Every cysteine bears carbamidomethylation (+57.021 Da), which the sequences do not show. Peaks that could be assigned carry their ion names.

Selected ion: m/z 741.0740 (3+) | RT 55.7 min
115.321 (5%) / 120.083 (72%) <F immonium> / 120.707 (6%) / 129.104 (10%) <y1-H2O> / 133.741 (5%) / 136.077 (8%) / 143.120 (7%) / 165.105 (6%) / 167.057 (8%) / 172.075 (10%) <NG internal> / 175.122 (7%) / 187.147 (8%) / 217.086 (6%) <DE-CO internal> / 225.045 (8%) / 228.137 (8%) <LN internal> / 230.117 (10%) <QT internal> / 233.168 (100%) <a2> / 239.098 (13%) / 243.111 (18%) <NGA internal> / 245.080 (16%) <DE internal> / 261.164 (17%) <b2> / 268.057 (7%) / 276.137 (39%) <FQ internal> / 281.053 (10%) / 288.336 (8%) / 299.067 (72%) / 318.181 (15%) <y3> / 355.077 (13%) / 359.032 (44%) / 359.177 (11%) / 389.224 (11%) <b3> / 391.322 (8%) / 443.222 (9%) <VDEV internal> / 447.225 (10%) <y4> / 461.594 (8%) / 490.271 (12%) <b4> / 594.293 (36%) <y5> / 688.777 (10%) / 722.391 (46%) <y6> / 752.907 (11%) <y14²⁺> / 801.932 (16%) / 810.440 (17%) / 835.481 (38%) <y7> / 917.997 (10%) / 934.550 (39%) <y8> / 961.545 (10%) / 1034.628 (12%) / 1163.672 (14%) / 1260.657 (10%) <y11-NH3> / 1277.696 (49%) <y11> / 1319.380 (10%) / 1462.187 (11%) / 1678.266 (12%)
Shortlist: {"IFQTLNGAVDEVVLKFENGK": "99%"}
Modified residues: none
Chemical formula: C101H161N25O31
Calculated mass: 2220.1790 Da

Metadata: The analysed material came from Homo sapiens. The protease used was trypsin. Fragmentation by HCD.